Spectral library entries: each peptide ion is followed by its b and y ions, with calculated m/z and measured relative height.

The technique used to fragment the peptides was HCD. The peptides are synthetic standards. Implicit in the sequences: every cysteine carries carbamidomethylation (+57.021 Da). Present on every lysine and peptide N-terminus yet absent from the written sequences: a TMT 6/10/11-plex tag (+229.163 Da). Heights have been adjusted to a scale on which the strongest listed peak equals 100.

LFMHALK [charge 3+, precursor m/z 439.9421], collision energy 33
	mz=621.363 int=100 = b3
	mz=489.360 int=81 = y2
	mz=560.397 int=72 = y3
	mz=379.715 int=71 = b4(2+)
	mz=376.276 int=62 = y1
	mz=490.323 int=58 = b2
	mz=415.233 int=20 = b5(2+)
	mz=349.232 int=19 = y4(2+)
	mz=343.254 int=17 = b1
	mz=697.456 int=5 = y4
	mz=758.422 int=3 = b4
	mz=414.752 int=1 = y5(2+)
	mz=471.775 int=1 = b6(2+)
	mz=488.286 int=1 = y6(2+)
	mz=829.459 int=1 = b5

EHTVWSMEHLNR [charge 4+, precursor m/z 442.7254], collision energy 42
	mz=359.213 int=100 = b1
	mz=175.119 int=68 = y1
	mz=402.246 int=60 = y3
	mz=496.272 int=50 = b2
	mz=539.305 int=46 = y4
	mz=248.639 int=43 = b2(2+)
	mz=289.162 int=33 = y2
	mz=270.156 int=22 = y4(2+)
	mz=886.420 int=22 = y7
	mz=299.163 int=20 = b3(2+)
	mz=668.347 int=19 = y5
	mz=485.253 int=11 = b6(2+)
	mz=597.319 int=10 = b3
	mz=799.388 int=8 = y6
	mz=696.388 int=6 = b4
	mz=443.714 int=5 = y7(2+)
	mz=1072.499 int=3 = y8

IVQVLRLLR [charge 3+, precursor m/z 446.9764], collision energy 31
	mz=570.381 int=100 = b3
	mz=175.119 int=75 = y1
	mz=442.323 int=75 = b2
	mz=469.821 int=50 = b6(2+)
	mz=582.905 int=50 = b8(2+)
	mz=669.450 int=50 = b4
	mz=343.254 int=25 = b1
	mz=401.287 int=25 = y3
	mz=498.837 int=25 = y8(2+)
	mz=526.363 int=25 = b7(2+)

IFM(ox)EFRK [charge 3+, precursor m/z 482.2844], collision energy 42
	mz=343.254 int=100 = b1
	mz=376.276 int=83 = y1
	mz=490.323 int=74 = b2
	mz=340.226 int=51 = y3(2+)
	mz=266.692 int=6 = y2(2+)
	mz=404.748 int=6 = y4(2+)
	mz=637.358 int=5 = b3
	mz=679.445 int=3 = y3
	mz=766.401 int=2 = b4
	mz=808.488 int=2 = y4
	mz=532.377 int=1 = y2